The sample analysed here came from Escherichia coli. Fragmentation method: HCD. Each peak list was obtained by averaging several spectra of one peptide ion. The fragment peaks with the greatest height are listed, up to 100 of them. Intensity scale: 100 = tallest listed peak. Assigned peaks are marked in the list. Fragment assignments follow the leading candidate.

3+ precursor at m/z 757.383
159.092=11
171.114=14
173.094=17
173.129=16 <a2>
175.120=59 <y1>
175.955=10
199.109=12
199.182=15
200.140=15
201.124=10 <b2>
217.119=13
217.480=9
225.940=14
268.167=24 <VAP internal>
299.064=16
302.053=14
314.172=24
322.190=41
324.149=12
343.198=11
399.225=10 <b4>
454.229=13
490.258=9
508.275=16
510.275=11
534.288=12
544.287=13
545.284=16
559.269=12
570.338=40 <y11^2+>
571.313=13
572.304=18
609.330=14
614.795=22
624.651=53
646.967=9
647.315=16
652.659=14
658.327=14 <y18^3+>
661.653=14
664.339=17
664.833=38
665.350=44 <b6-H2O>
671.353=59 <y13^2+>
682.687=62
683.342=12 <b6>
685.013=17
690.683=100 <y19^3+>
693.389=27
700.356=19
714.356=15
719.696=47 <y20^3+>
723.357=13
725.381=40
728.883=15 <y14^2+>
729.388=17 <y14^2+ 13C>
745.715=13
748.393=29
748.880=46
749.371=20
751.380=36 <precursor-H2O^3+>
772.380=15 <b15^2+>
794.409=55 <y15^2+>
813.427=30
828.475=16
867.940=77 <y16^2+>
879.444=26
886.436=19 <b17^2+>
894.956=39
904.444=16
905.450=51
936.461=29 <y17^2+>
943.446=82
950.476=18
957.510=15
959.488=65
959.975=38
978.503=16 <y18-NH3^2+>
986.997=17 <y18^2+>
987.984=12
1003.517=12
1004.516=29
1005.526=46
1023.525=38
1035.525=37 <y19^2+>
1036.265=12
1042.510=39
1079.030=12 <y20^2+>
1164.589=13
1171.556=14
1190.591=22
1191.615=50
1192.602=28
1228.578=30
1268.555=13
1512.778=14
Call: ISPTHFMDSDGKVGAEVAPRR
How sure: 0.99
Formula: C97H156N30O31S
Calculated mass: 2269.1273 Da
Matched intensity: 32%
Bond coverage: 12 of 20
Protein's organism: Escherichia coli
Residues the ladder does not order: S9-D10, G11-A15, E16-V17, A18-R20